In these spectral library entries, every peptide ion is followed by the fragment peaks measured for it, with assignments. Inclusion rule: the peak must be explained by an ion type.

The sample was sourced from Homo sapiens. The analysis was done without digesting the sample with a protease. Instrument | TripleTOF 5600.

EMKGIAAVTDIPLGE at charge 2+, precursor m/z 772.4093
268.165; 13 = PLG internal / 318.165; 14 = y_3 / 371.187; 13 = b_3-H2O / 415.221; 100 = y_4 / 428.193; 14 = b_4-H2O / 451.242; 8 = b_9²⁺
559.304; 13 = b_5 / 625.341; 9 = y_6-H2O / 630.324; 12 = b_6 / 701.363; 25 = b_7 / 744.394; 12 = y_7 / 782.413; 17 = b_8-H2O
800.443; 16 = b_8 / 985.487; 11 = y_10 / 998.475; 12 = b_10-H2O / 1016.520; 32 = b_10 / 1111.593; 12 = b_11-H2O / 1129.619; 40 = b_11
Confidence: 99%

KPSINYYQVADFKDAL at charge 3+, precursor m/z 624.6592
136.075; 100 = imm Y / 391.200; 21 = INY internal / 446.256; 14 = y_4 / 462.234; 14 = YQVA internal / 489.245; 16 = b_8-NH3²⁺ / 497.762; 18 = b_8²⁺
540.321; 27 = b_5 / 547.302; 15 = b_9²⁺ / 593.324; 26 = y_5 / 703.379; 42 = b_6 / 708.350; 48 = y_6 / 769.363; 32 = b_13-NH3²⁺
779.398; 19 = y_7 / 866.443; 21 = b_7 / 878.456; 36 = y_8 / 994.494; 19 = b_8 / 1006.541; 14 = y_9 / 1537.742; 19 = b_13-NH3
1669.820; 19 = b_14
Confidence: 99%